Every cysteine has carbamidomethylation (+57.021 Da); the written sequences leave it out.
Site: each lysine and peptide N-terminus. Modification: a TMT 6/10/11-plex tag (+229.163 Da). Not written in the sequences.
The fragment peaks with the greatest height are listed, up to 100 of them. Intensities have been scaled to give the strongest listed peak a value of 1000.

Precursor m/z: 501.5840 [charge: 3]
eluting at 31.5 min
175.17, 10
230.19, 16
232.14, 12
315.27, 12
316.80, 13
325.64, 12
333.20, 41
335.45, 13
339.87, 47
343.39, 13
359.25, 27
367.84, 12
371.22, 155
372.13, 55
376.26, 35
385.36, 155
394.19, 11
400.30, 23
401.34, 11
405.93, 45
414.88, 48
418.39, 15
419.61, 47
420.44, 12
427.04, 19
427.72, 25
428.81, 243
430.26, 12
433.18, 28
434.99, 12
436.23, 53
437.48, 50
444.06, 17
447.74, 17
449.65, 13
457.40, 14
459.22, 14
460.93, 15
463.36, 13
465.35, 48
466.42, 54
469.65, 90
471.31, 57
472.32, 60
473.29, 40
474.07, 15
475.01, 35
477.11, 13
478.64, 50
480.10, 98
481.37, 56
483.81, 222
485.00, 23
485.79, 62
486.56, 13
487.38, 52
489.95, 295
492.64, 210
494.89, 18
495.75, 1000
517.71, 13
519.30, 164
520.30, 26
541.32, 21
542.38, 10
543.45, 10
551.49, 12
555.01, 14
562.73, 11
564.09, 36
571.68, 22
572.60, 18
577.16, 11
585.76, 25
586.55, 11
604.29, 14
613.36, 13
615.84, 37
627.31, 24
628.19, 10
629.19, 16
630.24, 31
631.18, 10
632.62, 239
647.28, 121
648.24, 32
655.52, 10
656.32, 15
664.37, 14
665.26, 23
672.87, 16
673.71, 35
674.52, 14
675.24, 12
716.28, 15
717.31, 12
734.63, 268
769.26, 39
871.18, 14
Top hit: EICHSQWTGR (high)
Modifications: only the fixed ones; Molecular formula: C61[13C]4H100N19[15N]O19S; Theoretical neutral mass: 1501.7299 Da; Precursor error: +0.2 ppm; Bond coverage: 7 of 9; From protein: 52 kDa repressor of the inhibitor of the protein kinase (THAP12, O43422); Position in protein: 421-430; Species: Homo sapiens; Measured neutral mass: 1501.730 Da; Residues the ladder does not order: T8-R10
Assignments: precursor-H2O+++ at 495.75, b5++ at 428.81, b6-H2O++ at 483.81, b6++ at 492.64, y4+ at 519.30, b4++ at 385.36, y5+ at 647.28, b2+ at 472.32, y7++ at 436.23, y3+ at 333.20, y5+ M+1 at 648.24, b1+ at 359.25, y4+ M+1 at 520.30, b7++ at 585.76

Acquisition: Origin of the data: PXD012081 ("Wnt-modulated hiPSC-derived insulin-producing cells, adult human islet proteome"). Sampled organism(s): Homo sapiens. Conditions of this sample: run type: fraction series; material: hiPSC-derived pancreatic endocrine cells and adult pancreatic islets (mixed in TMT pool); extract: basic pH reversed-phase peptide fraction. The proteins had been digested by trypsin. Fragmentation: CID; instrument: Orbitrap Fusion. Fragment m/z values are accurate only to about 0.5.